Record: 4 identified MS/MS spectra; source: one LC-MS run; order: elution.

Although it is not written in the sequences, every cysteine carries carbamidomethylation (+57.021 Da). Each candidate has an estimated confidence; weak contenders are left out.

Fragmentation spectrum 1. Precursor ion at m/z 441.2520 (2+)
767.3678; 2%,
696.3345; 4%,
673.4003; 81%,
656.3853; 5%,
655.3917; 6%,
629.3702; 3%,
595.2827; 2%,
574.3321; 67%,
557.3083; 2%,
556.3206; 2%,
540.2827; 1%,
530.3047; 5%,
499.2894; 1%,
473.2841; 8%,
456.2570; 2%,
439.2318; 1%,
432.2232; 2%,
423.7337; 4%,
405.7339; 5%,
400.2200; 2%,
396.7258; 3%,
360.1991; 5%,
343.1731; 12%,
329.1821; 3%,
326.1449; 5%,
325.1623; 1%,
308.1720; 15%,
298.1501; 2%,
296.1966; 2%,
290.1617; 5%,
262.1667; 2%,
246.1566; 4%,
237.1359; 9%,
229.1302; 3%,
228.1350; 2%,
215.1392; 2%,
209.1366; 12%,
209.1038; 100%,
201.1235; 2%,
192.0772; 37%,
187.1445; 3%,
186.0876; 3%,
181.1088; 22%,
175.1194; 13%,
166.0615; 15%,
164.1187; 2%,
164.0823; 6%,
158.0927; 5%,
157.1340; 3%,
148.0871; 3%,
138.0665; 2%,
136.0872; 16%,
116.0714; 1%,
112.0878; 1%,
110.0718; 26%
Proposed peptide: AHVTINAR, firm, 99%
PTMs: none | Calculated monoisotopic mass: 880.4879 Da | Error: +1.8 ppm | Matched intensity: 75% | Protein match: Drebrin-like protein (DBNL, Q9UJU6) | Residues whose order the peaks leave open: none
Marked peaks: 209.1038 is b2 | 673.4003 is y6 | 574.3321 is y5 | 110.0718 is imm. H | 181.1088 is a2 | 308.1720 is b3 | 175.1194 is y1 | 343.1731 is y3-NH3 | 237.1359 is int. HV | 473.2841 is y4 | 655.3917 is y6-H2O | 158.0927 is y1-NH3 | 290.1617 is b3-H2O | 405.7339 is y7²⁺ | 360.1991 is y3 | 246.1566 is y2 | 229.1302 is y2-NH3 | 329.1821 is int. TIN | 187.1445 is int. TI-CO | 186.0876 is int. NA | 396.7258 is y7-H2O²⁺ | 557.3083 is y5-NH3 | 556.3206 is y5-H2O | 456.2570 is y4-NH3 | 215.1392 is int. TI | 201.1235 is int. VT | 228.1350 is int. IN | 400.2200 is int. TINA | 112.0878 is imm. R-NH3

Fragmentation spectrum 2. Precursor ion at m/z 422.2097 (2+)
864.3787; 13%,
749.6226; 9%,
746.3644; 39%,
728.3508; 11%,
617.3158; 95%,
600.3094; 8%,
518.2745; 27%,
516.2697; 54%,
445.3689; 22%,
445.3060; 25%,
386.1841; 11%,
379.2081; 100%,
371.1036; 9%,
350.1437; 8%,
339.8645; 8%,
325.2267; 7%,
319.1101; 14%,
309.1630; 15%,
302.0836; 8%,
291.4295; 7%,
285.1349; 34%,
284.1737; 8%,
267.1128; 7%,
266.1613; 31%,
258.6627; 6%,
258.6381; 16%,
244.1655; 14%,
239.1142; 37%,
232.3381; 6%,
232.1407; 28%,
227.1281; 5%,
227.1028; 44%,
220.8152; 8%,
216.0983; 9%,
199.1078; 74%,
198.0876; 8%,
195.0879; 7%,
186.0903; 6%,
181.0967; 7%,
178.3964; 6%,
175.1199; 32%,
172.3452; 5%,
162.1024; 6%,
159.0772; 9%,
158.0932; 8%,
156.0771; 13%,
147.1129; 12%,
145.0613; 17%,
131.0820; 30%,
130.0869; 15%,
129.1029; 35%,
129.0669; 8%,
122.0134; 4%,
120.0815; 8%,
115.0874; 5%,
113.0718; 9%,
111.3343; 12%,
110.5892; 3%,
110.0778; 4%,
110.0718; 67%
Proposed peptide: PETHFGR, firm, 99%
PTMs: none | Calculated monoisotopic mass: 842.4035 Da | Error: +1.6 ppm | Matched intensity: 58% | Protein match: Drebrin-like protein (DBNL, Q9UJU6) | Residues whose order the peaks leave open: none
Marked peaks: 379.2081 is y3 | 617.3158 is y5 | 199.1078 is a2 | 110.0718 is imm. H | 516.2697 is y4 | 227.1028 is b2 | 746.3644 is y6 | 239.1142 is int. TH | 285.1349 is int. HF | 175.1199 is y1 | 232.1407 is y2 | 258.6381 is y4²⁺ | 309.1630 is y5²⁺ | 728.3508 is y6-H2O | 386.1841 is int. THF | 158.0932 is y1-NH3 | 120.0815 is imm. F

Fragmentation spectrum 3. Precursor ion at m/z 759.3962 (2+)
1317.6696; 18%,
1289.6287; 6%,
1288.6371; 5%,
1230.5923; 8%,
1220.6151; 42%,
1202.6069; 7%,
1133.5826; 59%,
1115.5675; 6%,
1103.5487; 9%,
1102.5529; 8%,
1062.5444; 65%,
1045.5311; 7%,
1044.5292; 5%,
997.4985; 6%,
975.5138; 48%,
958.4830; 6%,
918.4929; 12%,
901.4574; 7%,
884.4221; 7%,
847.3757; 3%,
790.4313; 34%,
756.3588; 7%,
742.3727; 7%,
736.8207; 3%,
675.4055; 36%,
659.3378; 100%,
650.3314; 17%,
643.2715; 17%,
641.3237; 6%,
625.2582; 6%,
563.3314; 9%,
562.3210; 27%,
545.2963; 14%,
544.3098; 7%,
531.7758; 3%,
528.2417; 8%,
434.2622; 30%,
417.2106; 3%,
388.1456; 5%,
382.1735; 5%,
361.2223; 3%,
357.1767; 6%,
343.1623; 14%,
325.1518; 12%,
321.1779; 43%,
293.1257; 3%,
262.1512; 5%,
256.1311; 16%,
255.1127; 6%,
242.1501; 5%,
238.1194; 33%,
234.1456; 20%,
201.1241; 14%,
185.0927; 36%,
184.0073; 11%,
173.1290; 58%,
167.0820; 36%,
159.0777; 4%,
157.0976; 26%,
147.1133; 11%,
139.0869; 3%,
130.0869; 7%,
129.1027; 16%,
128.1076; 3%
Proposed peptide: TVPSASGQDIQLSSK, firm, 99%
PTMs: none | Calculated monoisotopic mass: 1516.7733 Da | Error: +3.0 ppm | Matched intensity: 84% | Protein match: E3 ubiquitin-protein ligase HERC2 (HERC2, O95714) | Residues whose order the peaks leave open: T1-V2
Marked peaks: 659.3378 is y13²⁺ | 1062.5444 is y10 | 1133.5826 is y11 | 173.1290 is a2 | 975.5138 is y9 | 321.1779 is y3 | 1220.6151 is y12 | 675.4055 is y6 | 167.0820 is int. PS-H2O | 185.0927 is int. PS | 790.4313 is y7 | 238.1194 is int. PSA-H2O | 434.2622 is y4 | 562.3210 is y5 | 157.0976 is int. PS-CO | 234.1456 is y2 | 1317.6696 is y13 | 650.3314 is y13-H2O²⁺ | 256.1311 is int. PSA | 129.1027 is y1-H2O | 201.1241 is b2 | 545.2963 is y5-NH3 | 343.1623 is int. PSAS | 918.4929 is y8 | 147.1133 is y1 | 528.2417 is int. PSASGQ | 1202.6069 is y12-H2O | 544.3098 is y5-H2O | 130.0869 is y1-NH3 | 901.4574 is y8-NH3 | 1115.5675 is y11-H2O | 958.4830 is y9-NH3 | 357.1767 is int. QDI | 242.1501 is int. IQ | 388.1456 is int. SGQD | 1044.5292 is y10-H2O | 159.0777 is int. SA | 531.7758 is y10²⁺

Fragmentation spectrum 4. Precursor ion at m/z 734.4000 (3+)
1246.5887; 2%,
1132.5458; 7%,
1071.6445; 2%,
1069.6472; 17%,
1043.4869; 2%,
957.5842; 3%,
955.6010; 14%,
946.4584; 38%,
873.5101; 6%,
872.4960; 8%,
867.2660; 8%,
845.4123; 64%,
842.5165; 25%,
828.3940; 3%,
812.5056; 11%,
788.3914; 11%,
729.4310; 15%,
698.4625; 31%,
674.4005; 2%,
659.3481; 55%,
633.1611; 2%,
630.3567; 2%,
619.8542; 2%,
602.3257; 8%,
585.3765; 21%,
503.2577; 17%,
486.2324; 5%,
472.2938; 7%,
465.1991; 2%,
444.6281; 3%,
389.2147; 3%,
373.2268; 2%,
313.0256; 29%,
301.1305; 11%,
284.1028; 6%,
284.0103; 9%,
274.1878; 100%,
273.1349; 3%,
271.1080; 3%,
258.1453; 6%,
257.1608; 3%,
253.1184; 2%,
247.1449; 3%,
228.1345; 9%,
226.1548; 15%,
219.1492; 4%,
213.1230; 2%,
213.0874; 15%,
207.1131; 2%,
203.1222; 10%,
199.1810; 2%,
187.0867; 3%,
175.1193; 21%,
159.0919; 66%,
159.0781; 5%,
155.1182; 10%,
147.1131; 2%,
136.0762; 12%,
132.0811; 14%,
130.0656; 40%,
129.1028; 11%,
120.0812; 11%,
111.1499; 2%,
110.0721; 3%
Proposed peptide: SGLPKFVLINWTGEGVNDVR, firm, 99%
PTMs: none | Calculated monoisotopic mass: 2200.1641 Da | Error: +6.4 ppm | Matched intensity: 72% | Protein match: Drebrin-like protein (DBNL, Q9UJU6) | Residues whose order the peaks leave open: S1-L3, P4-F6
Marked peaks: 274.1878 is y2 | 159.0919 is imm. W | 845.4123 is y8 | 659.3481 is y6 | 946.4584 is y9 | 698.4625 is int. PKFVLI | 842.5165 is b8 | 585.3765 is int. PKFVL | 175.1193 is y1 | 1069.6472 is b10 | 503.2577 is y4 | 226.1548 is int. PK | 729.4310 is b7 | 955.6010 is b9 | 120.0812 is imm. F | 788.3914 is y7 | 301.1305 is int. NW | 228.1345 is int. IN | 602.3257 is y5 | 472.2938 is int. PKFV | 1132.5458 is y10 | 258.1453 is b3 | 159.0781 is int. TG | 486.2324 is y4-NH3 | 219.1492 is int. FV-CO | 273.1349 is int. NW-CO | 247.1449 is int. FV | 389.2147 is y3 | 828.3940 is y8-NH3 | 257.1608 is y2-NH3 | 373.2268 is int. PKF | 1246.5887 is y11 | 630.3567 is b6 | 619.8542 is b11-NH3²⁺

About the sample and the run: Sampled organism(s): Homo sapiens. For these spectra the fragmentation method was HCD.